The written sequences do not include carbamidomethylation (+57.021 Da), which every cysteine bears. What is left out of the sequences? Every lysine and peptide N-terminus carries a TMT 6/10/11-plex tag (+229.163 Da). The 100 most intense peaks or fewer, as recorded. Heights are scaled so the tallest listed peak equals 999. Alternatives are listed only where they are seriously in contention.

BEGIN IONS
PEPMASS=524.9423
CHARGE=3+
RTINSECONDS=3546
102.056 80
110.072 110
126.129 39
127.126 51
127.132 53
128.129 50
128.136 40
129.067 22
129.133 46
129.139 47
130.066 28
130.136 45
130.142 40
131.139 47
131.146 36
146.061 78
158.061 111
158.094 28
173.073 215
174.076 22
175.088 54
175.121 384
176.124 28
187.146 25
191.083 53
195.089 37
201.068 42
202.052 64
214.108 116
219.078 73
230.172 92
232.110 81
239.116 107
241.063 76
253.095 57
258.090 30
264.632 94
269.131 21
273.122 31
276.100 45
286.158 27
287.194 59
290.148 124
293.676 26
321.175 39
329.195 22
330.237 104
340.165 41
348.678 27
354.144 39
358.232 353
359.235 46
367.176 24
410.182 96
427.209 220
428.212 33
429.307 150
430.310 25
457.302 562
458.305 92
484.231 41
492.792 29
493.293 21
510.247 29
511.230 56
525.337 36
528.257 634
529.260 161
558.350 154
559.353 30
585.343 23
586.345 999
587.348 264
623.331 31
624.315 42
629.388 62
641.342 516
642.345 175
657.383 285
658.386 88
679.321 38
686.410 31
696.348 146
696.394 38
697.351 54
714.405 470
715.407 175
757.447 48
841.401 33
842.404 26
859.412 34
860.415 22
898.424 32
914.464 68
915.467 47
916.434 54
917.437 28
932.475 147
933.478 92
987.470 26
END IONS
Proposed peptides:
* GAVEAGW(diox)ITHDR: 0.90
Elemental formula: C65[13C]4H106N19[15N]O22; Calculated mass: 1571.7895 Da; Matched intensity: 84%; Bond coverage: 11 of 11; Protein's organism: Desulfitobacterium hafniense; Neutral mass: 1571.805 Da; Order not fixed by the main ion series: none
Assignments: y1 = 175.121, y2 = 290.148, y3 = 427.209, y3^2 = 214.108, y4 = 528.257, y4^2 = 264.632, y5 = 641.342, y5^2 = 321.175, y6 = 859.412, y7 = 916.434, y8 = 987.470, b1 = 287.194, b2 = 358.232, b3 = 457.302, b4 = 586.345, b5 = 657.383, b6 = 714.405, b7 = 932.475, y1-17 = 158.094, y2-17 = 273.122, y3-17 = 410.182, y4-18 = 510.247, y4-17 = 511.230, y5-18 = 623.331, y5-17 = 624.315, y6-18 = 841.401, y7-18 = 898.424, b6-18 = 696.394, b7-18 = 914.464, a2 = 330.237, a3 = 429.307, a4 = 558.350, a5 = 629.388, a6 = 686.410, internal AG = 129.067, internal TH = 239.116, internal HD = 253.095, internal GW(diox) = 276.100, internal THD = 354.144, imm E = 102.056, imm H = 110.072, tag ion = 230.172, reporter = 126.129, reporter = 127.126, reporter = 127.132, reporter = 128.129, reporter = 128.136, reporter = 129.133, reporter = 129.139, reporter = 130.136, reporter = 130.142, reporter = 131.139, reporter = 131.146, y1 13C = 176.124, b2 13C = 359.235, y3 13C = 428.212, a3 13C = 430.310, b3 13C = 458.305, y4 13C = 529.260, a4 13C = 559.353, b4 13C = 587.348, y5 13C = 642.345, b5 13C = 658.386, b6 13C = 715.407, y6-18 13C = 842.404, y6 13C = 860.415, b7-18 13C = 915.467, y7 13C = 917.437, b7 13C = 933.478

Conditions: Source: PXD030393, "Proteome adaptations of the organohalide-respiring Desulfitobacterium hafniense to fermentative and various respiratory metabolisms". The origin of the sample is Desulfitobacterium hafniense DCB-2. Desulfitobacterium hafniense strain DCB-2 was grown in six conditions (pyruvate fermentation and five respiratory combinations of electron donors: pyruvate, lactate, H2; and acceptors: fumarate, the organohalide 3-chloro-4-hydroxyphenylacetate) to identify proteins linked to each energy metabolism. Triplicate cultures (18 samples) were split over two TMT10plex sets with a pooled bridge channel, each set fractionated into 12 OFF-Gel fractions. Protein digestion was performed with trypsin. The peptide ions were fragmented by HCD; the mass spectrometer was Orbitrap Fusion Lumos.